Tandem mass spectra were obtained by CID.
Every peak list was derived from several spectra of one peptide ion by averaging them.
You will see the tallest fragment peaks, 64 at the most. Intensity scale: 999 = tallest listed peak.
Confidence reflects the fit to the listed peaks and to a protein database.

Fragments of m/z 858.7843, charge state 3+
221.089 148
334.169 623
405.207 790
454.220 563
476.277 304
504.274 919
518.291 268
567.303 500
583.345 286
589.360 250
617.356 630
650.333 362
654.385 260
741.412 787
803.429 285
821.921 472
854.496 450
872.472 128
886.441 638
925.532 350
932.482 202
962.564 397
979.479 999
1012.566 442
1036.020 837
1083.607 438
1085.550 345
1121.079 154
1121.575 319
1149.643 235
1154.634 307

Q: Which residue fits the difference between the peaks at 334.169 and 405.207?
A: Gap: 71.038 | Match: alanine (A) | Residue mass: 71.037

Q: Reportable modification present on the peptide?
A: The answer is yes: carbamidomethylation on C9.

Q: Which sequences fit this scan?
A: GYLAVLWEC[+57.0215]GGTLAASAISASVIHK
Probability: 99%
Alternatives: none

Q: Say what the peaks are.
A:
y5+: 583.345
y6+: 654.385
y7+: 741.412
y8+: 854.496
y9+: 925.532
y10+: 1012.566
y11+: 1083.607
y12+: 1154.634
y17++: 821.921
y18++: 886.441
y19++: 979.479
y20++: 1036.020
y21++: 1085.550
y22++: 1121.079
b2+: 221.089
b3+: 334.169
b4+: 405.207
b5+: 504.274
b6+: 617.356
b7+: 803.429
a5+: 476.277
a6+: 589.360
y22++ M+1: 1121.575